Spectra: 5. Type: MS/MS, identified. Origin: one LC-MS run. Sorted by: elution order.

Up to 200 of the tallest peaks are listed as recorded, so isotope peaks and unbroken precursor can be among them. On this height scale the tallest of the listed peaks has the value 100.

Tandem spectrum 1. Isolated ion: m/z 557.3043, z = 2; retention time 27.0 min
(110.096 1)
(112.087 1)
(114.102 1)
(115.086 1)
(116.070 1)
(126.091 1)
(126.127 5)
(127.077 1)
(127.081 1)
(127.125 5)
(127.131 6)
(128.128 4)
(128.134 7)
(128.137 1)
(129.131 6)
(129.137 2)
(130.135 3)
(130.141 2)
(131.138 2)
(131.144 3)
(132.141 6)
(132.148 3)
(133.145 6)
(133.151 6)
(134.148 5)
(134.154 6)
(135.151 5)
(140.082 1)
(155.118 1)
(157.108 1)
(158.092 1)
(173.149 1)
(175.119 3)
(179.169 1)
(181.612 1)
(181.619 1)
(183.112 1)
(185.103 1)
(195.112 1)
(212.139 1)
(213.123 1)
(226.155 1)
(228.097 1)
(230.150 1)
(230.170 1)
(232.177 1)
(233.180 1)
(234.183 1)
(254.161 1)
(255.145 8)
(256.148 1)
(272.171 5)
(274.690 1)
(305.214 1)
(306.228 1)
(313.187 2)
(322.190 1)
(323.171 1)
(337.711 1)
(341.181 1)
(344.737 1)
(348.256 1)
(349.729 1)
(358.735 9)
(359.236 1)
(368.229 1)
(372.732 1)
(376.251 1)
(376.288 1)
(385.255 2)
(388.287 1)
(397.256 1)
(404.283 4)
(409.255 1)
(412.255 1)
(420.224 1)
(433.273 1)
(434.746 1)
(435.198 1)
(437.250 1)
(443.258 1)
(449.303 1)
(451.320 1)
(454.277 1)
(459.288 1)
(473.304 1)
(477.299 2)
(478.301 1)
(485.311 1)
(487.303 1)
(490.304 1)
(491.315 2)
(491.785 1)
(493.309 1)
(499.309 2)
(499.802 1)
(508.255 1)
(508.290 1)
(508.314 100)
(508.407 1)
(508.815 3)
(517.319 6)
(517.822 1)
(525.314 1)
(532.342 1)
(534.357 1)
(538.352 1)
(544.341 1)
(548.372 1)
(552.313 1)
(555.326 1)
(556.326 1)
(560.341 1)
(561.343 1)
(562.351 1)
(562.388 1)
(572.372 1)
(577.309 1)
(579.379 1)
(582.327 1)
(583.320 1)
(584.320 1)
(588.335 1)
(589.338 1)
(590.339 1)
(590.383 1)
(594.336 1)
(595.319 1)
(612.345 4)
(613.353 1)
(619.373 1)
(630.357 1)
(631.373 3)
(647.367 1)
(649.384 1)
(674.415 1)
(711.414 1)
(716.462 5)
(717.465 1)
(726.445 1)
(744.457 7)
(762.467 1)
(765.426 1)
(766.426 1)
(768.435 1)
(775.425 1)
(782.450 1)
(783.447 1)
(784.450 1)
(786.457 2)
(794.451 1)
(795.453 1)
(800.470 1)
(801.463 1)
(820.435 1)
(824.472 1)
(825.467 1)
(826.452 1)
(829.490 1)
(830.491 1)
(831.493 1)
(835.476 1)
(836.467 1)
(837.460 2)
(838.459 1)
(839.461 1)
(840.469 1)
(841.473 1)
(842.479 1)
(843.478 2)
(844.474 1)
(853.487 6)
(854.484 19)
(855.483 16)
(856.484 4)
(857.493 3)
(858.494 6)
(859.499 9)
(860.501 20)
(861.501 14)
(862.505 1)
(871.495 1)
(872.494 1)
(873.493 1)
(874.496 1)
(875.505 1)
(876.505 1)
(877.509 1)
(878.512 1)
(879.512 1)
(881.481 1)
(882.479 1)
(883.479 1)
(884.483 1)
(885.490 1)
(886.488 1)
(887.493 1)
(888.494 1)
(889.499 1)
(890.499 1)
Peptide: (tmtpro)-VSAS(ph)LPR [0.99]
Modified residues: a TMTpro tag on the N-terminus and phosphorylation on S4; Formula: C39[13C]7H82N11[15N]2O16P; Mass error: +2.2 ppm; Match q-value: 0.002
Ions assigned: y1 = 175.119, y2 = 272.171, y3 = 385.255, b1 = 404.283, b2 = 491.315, b3 = 562.351, y1-H2O = 157.108, y1-NH3 = 158.092, y2-H2O = 254.161, y2-NH3 = 255.145, y3-NH3 = 368.229, y4-H3PO4 = 454.277, y5-H3PO4 = 525.314, y6-H3PO4 = 612.345, b2-H2O = 473.304, b3-H2O = 544.341, b4-H3PO4 = 631.373, b5-H3PO4 = 744.457, a1 = 376.288, a3 = 534.357, parent-H3PO4^2 = 508.314, imm. R-NH3 = 112.087, tag ion = 305.214, tag reporter = 126.127, tag reporter = 127.125, tag reporter = 127.131, tag reporter = 128.128, tag reporter = 128.134, tag reporter = 128.137, tag reporter = 129.131, tag reporter = 129.137, tag reporter = 130.135, tag reporter = 130.141, tag reporter = 131.138, tag reporter = 131.144, tag reporter = 132.141, tag reporter = 132.148, tag reporter = 133.145, tag reporter = 133.151, tag reporter = 134.148, tag reporter = 134.154, tag reporter = 135.151, y2-NH3 13C = 256.148, parent-H3PO4^2 13C = 508.815, y6-H3PO4 13C = 613.353

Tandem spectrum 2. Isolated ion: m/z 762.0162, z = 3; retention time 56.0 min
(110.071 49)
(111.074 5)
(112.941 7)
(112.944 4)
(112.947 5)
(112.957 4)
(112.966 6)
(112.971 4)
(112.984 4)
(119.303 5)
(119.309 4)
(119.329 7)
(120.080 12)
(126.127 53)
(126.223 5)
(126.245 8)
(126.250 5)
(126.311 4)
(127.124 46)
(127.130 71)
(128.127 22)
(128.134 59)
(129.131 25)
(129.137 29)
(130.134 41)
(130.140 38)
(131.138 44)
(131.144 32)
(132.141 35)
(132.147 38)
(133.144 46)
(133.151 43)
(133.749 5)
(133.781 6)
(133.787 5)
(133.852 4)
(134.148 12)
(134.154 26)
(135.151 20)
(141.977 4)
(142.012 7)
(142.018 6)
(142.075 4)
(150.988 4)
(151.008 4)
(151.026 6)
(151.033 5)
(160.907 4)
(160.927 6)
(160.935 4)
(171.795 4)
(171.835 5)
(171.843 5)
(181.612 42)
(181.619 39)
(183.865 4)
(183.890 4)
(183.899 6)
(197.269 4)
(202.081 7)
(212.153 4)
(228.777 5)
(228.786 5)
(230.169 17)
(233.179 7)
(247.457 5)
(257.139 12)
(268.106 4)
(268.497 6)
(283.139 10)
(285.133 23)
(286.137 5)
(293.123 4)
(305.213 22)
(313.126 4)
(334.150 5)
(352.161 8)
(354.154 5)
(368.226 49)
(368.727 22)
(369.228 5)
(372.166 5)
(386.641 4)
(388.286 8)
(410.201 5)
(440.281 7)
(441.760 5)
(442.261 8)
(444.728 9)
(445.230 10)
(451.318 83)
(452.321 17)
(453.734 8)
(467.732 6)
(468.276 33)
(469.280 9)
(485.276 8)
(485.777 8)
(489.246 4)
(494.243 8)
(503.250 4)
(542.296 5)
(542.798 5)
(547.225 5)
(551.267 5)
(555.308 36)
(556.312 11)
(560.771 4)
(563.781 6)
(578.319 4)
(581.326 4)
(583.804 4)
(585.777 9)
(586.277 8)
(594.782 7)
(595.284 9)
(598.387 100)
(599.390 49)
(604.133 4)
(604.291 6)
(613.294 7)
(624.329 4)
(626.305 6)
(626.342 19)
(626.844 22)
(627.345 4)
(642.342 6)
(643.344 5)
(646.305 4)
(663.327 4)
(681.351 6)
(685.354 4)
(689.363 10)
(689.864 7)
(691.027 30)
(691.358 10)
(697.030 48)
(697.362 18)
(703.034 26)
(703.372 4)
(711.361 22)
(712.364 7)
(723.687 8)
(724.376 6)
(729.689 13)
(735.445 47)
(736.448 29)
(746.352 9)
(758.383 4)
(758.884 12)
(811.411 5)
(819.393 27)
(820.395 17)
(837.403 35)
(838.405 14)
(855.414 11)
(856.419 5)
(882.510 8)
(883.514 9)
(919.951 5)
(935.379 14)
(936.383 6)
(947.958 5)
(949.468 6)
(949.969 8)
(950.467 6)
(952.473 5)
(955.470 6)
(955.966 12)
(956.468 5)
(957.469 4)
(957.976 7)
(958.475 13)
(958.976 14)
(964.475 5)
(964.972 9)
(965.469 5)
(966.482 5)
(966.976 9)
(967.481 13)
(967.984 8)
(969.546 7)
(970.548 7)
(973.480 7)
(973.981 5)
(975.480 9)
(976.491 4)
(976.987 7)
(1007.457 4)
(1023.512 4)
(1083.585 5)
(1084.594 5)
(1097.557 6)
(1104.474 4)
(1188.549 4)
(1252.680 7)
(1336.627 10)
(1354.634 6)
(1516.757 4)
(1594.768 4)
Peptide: (tmtpro)-YSSS(ph)GS(ph)PANSFHFK(tmtpro) [0.95]
Modified residues: a TMTpro tag on the N-terminus, phosphorylation on S4, phosphorylation on S6 and a TMTpro tag on K14; Formula: C84[13C]14H146N20[15N]4O34P2; Mass error: +0.4 ppm; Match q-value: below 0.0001
Ions assigned: y1 = 451.318, y2 = 598.387, y3 = 735.445, y3^2 = 368.226, y4 = 882.510, y4^2 = 441.760, y5 = 969.546, y5^2 = 485.276, y6 = 1083.585, y6^2 = 542.296, y8^2 = 626.342, b1 = 468.276, b2 = 555.308, b3 = 642.342, y10-H3PO4^2 = 689.363, b3-H2O = 624.329, b4-H3PO4 = 711.361, b6-H3PO4 = 935.379, a1 = 440.281, internal-PAN = 283.139, internal-SFH-H2O = 354.154, internal-SFH = 372.166, imm. H = 110.071, imm. F = 120.080, tag ion = 305.213, tag reporter = 126.127, tag reporter = 127.124, tag reporter = 127.130, tag reporter = 128.127, tag reporter = 128.134, tag reporter = 129.131, tag reporter = 129.137, tag reporter = 130.134, tag reporter = 130.140, tag reporter = 131.138, tag reporter = 131.144, tag reporter = 132.141, tag reporter = 132.147, tag reporter = 133.144, tag reporter = 133.151, tag reporter = 134.148, tag reporter = 134.154, tag reporter = 135.151, imm. H 13C = 111.074, y3^2 13C = 368.727, y3^2 13C2 = 369.228, y1 13C = 452.321, b1 13C = 469.280, y5^2 13C = 485.777, y6^2 13C = 542.798, b2 13C = 556.312, y2 13C = 599.390, y8^2 13C = 626.844, y8^2 13C2 = 627.345, y10-H3PO4^2 13C = 689.864, b4-H3PO4 13C = 712.364, y3 13C = 736.448, b6-H3PO4 13C = 936.383, y5 13C = 970.548, y6 13C = 1084.594

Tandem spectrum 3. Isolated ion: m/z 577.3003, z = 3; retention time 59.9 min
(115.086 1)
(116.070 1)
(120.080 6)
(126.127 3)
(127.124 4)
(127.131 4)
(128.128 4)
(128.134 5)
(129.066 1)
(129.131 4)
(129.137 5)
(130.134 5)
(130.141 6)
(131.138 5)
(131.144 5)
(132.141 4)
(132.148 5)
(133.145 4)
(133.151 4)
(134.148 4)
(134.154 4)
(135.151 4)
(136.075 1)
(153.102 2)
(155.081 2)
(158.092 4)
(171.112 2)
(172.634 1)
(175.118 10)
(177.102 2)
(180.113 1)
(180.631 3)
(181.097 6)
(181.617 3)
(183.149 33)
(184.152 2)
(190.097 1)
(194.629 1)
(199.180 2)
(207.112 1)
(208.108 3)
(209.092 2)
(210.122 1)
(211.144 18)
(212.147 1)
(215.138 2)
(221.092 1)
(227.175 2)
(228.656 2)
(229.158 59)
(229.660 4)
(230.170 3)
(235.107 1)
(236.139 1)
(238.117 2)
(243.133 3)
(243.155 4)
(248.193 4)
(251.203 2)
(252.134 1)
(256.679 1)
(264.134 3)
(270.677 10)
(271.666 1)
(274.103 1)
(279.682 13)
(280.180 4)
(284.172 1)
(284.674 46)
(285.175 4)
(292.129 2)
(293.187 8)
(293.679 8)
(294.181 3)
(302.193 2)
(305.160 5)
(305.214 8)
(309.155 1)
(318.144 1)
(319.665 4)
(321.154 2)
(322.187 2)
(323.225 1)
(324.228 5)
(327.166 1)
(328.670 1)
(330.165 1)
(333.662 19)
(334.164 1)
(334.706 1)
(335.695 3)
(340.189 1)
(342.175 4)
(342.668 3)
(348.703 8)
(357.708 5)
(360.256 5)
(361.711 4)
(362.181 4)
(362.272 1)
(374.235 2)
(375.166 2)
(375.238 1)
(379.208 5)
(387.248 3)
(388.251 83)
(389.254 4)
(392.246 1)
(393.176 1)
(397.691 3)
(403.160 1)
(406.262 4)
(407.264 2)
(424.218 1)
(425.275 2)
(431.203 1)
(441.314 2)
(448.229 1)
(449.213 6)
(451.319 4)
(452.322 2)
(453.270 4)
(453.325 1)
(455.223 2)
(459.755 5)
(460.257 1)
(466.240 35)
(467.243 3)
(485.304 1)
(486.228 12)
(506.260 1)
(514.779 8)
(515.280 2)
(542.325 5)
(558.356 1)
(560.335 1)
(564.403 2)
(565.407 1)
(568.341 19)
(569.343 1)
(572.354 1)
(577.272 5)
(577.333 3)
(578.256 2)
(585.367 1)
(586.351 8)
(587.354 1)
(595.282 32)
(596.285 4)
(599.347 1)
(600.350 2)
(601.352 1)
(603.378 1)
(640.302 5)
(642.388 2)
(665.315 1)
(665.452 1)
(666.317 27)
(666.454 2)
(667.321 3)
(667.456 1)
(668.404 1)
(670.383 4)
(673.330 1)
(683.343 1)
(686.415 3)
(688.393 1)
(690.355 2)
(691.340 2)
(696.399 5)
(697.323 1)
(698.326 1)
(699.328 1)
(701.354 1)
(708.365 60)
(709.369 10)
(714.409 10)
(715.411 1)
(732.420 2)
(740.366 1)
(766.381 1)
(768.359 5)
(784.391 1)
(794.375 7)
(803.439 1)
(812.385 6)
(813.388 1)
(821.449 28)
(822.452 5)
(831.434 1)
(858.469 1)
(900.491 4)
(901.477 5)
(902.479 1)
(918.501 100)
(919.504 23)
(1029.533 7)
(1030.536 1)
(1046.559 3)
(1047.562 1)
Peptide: (tmtpro)-T(ph)PTQPLLESGFR [0.99]
Modified residues: a TMTpro tag on the N-terminus and phosphorylation on T1; Formula: C68[13C]7H122N17[15N]2O25P; Mass error: +1.1 ppm; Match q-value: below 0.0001
Ions assigned: y1 = 175.118, y2 = 322.187, y3 = 379.208, y4 = 466.240, y5 = 595.282, y6 = 708.365, y7 = 821.449, y8 = 918.501, y8^2 = 459.755, y9 = 1046.559, b1 = 486.228, b4 = 812.385, y1-NH3 = 158.092, y2-NH3 = 305.160, y3-NH3 = 362.181, y4-H2O = 448.229, y4-NH3 = 449.213, y6-H2O = 690.355, y6-NH3 = 691.340, y7-H2O = 803.439, y8-H2O = 900.491, y8-NH3 = 901.477, y9-NH3 = 1029.533, y9-H2O^2 = 514.779, b2-H3PO4 = 485.304, b3-H3PO4 = 586.351, b3-H2O = 666.317, b4-H3PO4 = 714.409, b4-H2O = 794.375, a4 = 784.391, internal-PL-CO = 183.149, internal-LL-CO = 199.180, internal-PL = 211.144, internal-LE-CO = 215.138, internal-LL = 227.175, internal-LE = 243.133, internal-ESG = 274.103, internal-SGF = 292.129, internal-PTQ-H2O = 309.155, internal-PLL = 324.228, internal-PTQ = 327.166, internal-LES = 330.165, internal-PTQP = 424.218, internal-PLLE = 453.270, imm. F = 120.080, tag ion = 305.214, tag reporter = 126.127, tag reporter = 127.124, tag reporter = 127.131, tag reporter = 128.128, tag reporter = 128.134, tag reporter = 129.131, tag reporter = 129.137, tag reporter = 130.134, tag reporter = 130.141, tag reporter = 131.138, tag reporter = 131.144, tag reporter = 132.141, tag reporter = 132.148, tag reporter = 133.145, tag reporter = 133.151, tag reporter = 134.148, tag reporter = 134.154, tag reporter = 135.151, internal-PL-CO 13C = 184.152, internal-PL 13C = 212.147, y8^2 13C = 460.257, y4 13C = 467.243, y9-H2O^2 13C = 515.280, b3-H3PO4 13C = 587.354, y5 13C = 596.285, b3-H2O 13C = 667.321, y6 13C = 709.369, b4-H3PO4 13C = 715.411, b4 13C = 813.388, y7 13C = 822.452, y8-NH3 13C = 902.479, y8 13C = 919.504, y9-NH3 13C = 1030.536, y9 13C = 1047.562

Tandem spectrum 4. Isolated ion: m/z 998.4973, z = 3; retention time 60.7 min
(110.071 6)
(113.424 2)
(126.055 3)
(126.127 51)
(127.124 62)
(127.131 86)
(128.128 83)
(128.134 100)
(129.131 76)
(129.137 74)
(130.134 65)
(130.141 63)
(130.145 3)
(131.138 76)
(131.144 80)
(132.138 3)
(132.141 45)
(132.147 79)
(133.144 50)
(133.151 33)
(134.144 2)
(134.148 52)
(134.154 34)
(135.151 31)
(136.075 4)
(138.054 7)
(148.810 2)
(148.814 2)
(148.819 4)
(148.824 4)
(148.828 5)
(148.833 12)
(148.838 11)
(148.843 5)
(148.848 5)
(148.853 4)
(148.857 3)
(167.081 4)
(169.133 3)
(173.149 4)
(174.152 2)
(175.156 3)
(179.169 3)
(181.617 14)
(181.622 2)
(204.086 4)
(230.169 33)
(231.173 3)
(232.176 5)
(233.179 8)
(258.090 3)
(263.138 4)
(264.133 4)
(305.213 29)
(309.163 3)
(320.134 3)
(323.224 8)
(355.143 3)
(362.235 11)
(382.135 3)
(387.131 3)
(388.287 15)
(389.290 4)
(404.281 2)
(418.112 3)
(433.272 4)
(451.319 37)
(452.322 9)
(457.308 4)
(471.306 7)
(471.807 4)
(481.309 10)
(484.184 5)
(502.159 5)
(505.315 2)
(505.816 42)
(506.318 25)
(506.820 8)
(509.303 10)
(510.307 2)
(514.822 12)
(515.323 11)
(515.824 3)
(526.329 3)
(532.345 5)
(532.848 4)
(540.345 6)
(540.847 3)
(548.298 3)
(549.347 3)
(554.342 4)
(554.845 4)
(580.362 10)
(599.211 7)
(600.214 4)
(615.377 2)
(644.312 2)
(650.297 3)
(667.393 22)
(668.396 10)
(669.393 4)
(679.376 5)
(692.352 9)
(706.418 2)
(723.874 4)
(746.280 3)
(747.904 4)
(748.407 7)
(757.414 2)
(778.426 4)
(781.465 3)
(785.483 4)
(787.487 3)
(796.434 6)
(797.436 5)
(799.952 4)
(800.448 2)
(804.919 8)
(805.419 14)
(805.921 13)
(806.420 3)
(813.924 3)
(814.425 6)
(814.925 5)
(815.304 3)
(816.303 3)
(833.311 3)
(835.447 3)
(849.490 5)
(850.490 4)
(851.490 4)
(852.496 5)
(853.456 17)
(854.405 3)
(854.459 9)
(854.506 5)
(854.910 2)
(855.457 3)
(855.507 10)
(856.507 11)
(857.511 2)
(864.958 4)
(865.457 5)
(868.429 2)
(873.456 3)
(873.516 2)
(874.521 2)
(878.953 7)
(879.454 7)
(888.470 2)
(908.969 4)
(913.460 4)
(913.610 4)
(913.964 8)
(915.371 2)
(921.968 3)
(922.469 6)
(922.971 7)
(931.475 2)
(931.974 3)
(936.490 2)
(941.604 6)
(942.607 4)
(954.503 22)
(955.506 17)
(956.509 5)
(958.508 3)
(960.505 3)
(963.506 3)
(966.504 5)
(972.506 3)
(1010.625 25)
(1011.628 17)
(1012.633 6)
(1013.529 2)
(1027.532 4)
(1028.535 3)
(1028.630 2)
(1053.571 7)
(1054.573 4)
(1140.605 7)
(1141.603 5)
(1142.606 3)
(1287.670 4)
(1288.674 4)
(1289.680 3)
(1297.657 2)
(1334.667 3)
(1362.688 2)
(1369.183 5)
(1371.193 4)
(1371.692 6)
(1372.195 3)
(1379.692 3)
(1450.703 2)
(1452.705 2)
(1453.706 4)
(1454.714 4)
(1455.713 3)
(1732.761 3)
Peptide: (tmtpro)-GFK(tmtpro)S(ph)PPC(cam)EDFSVTGESEK(tmtpro) [0.99]
Modified residues: a TMTpro tag on the N-terminus, a TMTpro tag on K3, phosphorylation on S4, carbamidomethylation on C7 and a TMTpro tag on K18; Formula: C110[13C]21H205N24[15N]6O44PS; Mass error: -0.3 ppm
Ions assigned: y1 = 451.319, y2 = 580.362, y3 = 667.393, y4 = 796.434, y5 = 853.456, y6 = 954.503, y7 = 1053.571, y8 = 1140.605, y9 = 1287.670, b1 = 362.235, b2 = 509.303, b3 = 941.604, b3^2 = 471.306, y4-H2O = 778.426, y5-H2O = 835.447, y6-H2O = 936.490, b4-H3PO4 = 1010.625, b4-H3PO4^2 = 505.816, b5-H3PO4^2 = 554.342, b9-H3PO4^2 = 804.919, b11-H3PO4^2 = 921.968, a2 = 481.309, a3 = 913.610, internal-PPC(cam) = 355.143, internal-PC(cam)E = 387.131, internal-PPC(cam)E = 484.184, internal-PC(cam)ED = 502.159, internal-PPC(cam)ED = 599.211, internal-PPC(cam)EDF = 746.280, tag ion = 305.213, tag reporter = 126.127, tag reporter = 127.124, tag reporter = 127.131, tag reporter = 128.128, tag reporter = 128.134, tag reporter = 129.131, tag reporter = 129.137, tag reporter = 130.134, tag reporter = 130.141, tag reporter = 130.145, tag reporter = 131.138, tag reporter = 131.144, tag reporter = 132.138, tag reporter = 132.141, tag reporter = 132.147, tag reporter = 133.144, tag reporter = 133.151, tag reporter = 134.144, tag reporter = 134.148, tag reporter = 134.154, tag reporter = 135.151, y1 13C = 452.322, b3^2 13C = 471.807, b4-H3PO4^2 13C = 506.318, b4-H3PO4^2 13C2 = 506.820, b2 13C = 510.307, b5-H3PO4^2 13C = 554.845, internal-PPC(cam)ED 13C = 600.214, y3 13C = 668.396, y4 13C = 797.436, b9-H3PO4^2 13C = 805.419, b9-H3PO4^2 13C2 = 805.921, b9-H3PO4^2 13C3 = 806.420, y5 13C = 854.459, y5 13C2 = 855.457, b3 13C = 942.607, y6 13C = 955.506, y6 13C2 = 956.509, b4-H3PO4 13C = 1011.628, b4-H3PO4 13C2 = 1012.633, y7 13C = 1054.573, y8 13C = 1141.603, y8 13C2 = 1142.606, y9 13C = 1288.674, y9 13C2 = 1289.680

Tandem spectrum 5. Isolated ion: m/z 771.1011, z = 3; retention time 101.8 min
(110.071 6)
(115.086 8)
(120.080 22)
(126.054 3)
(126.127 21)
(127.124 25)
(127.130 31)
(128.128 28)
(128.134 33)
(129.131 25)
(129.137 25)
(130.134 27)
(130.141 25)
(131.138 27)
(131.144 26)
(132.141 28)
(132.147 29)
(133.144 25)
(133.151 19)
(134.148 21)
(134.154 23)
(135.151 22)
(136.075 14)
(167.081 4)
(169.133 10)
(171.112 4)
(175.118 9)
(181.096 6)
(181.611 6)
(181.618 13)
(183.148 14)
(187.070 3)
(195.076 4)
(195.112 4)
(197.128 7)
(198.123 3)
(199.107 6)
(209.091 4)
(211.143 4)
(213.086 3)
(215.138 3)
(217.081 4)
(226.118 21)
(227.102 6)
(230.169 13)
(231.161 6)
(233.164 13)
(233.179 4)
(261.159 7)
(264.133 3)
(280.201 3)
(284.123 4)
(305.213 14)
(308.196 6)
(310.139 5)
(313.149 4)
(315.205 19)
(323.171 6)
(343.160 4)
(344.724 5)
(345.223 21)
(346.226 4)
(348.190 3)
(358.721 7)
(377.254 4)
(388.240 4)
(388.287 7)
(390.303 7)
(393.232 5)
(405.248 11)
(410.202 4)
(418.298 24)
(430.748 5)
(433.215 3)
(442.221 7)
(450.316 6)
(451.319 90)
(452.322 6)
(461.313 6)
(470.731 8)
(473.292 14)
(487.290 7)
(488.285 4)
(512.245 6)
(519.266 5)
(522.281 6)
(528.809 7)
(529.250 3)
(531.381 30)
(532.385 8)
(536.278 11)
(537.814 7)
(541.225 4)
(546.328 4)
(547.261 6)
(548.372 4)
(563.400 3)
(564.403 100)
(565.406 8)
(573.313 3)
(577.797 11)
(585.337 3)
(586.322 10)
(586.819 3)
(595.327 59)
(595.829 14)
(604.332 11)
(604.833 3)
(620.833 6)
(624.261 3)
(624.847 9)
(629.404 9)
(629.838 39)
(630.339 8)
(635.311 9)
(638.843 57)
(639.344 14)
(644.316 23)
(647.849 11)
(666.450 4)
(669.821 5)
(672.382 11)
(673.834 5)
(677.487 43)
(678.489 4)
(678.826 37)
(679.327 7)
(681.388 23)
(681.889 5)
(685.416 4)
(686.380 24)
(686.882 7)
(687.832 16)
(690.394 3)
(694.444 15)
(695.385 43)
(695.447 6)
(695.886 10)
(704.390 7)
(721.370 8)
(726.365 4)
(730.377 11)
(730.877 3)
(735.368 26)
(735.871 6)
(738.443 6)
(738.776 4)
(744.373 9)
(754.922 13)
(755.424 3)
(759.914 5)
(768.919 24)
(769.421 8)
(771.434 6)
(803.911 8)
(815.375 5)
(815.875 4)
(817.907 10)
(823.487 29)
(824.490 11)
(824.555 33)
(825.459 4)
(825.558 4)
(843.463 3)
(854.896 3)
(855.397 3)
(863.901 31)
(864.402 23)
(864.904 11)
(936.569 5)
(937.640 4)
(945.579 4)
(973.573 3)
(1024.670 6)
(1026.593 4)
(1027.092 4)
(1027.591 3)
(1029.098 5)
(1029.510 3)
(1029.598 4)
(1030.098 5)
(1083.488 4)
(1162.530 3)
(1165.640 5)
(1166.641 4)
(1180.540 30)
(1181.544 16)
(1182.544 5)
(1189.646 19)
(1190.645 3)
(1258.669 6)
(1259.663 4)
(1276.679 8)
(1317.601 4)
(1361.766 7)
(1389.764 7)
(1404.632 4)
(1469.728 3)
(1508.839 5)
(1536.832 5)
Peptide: (tmtpro)-RVS(ph)SSGLTDSLFILK(tmtpro) [0.95]
Modified residues: a TMTpro tag on the N-terminus, phosphorylation on S3 and a TMTpro tag on K15; Formula: C88[13C]14H174N21[15N]4O32P; Mass error: -1.3 ppm; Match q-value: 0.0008
Ions assigned: y1 = 451.319, y2 = 564.403, y3 = 677.487, y4 = 824.555, y5 = 937.640, y6 = 1024.670, b1 = 461.313, b1^2 = 231.161, b7^2 = 536.278, b9^2 = 644.316, b10^2 = 687.832, b11^2 = 744.373, b12^2 = 817.907, b3-H3PO4 = 629.404, b3-H3PO4^2 = 315.205, b4-H3PO4^2 = 358.721, b5-H2O^2 = 442.221, b6-H3PO4^2 = 430.748, b6-H2O^2 = 470.731, b7-H3PO4 = 973.573, b7-H3PO4^2 = 487.290, b8-H3PO4^2 = 537.814, b8-H2O^2 = 577.797, b9-H3PO4 = 1189.646, b9-H3PO4^2 = 595.327, b9-H2O^2 = 635.311, b10-H3PO4 = 1276.679, b10-H3PO4^2 = 638.843, b10-H2O^2 = 678.826, b11-H3PO4 = 1389.764, b11-H2O = 1469.728, b11-H3PO4^2 = 695.385, b11-H2O^2 = 735.368, b12-H3PO4 = 1536.832, b12-H3PO4^2 = 768.919, b13-H3PO4^2 = 825.459, parent-H3PO4^3 = 738.443, internal-GL = 171.112, internal-LT-H2O = 197.128, internal-LT = 215.138, internal-TD = 217.081, internal-LF-CO = 233.164, internal-LF = 261.159, internal-SLF = 348.190, imm. F = 120.080, tag ion = 305.213, tag reporter = 126.127, tag reporter = 127.124, tag reporter = 127.130, tag reporter = 128.128, tag reporter = 128.134, tag reporter = 129.131, tag reporter = 129.137, tag reporter = 130.134, tag reporter = 130.141, tag reporter = 131.138, tag reporter = 131.144, tag reporter = 132.141, tag reporter = 132.147, tag reporter = 133.144, tag reporter = 133.151, tag reporter = 134.148, tag reporter = 134.154, tag reporter = 135.151, y1 13C = 452.322, y2 13C = 565.406, b9-H3PO4^2 13C = 595.829, b10-H3PO4^2 13C = 639.344, y3 13C = 678.489, b10-H2O^2 13C = 679.327, b11-H3PO4^2 13C = 695.886, b11-H2O^2 13C = 735.871, parent-H3PO4^3 13C = 738.776, b12-H3PO4^2 13C = 769.421, y4 13C = 825.558, b9-H3PO4 13C = 1190.645

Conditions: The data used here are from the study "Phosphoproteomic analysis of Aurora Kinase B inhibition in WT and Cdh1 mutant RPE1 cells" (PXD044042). The origin of the sample is Homo sapiens. Conditions of this sample: strain: RPE1; material: cells; tmt mix: wild type and Cdh1 mutant, barasertib and untreated. Cleavage enzyme: trypsin. Acquisition details: instrument Orbitrap Eclipse, fragmentation HCD.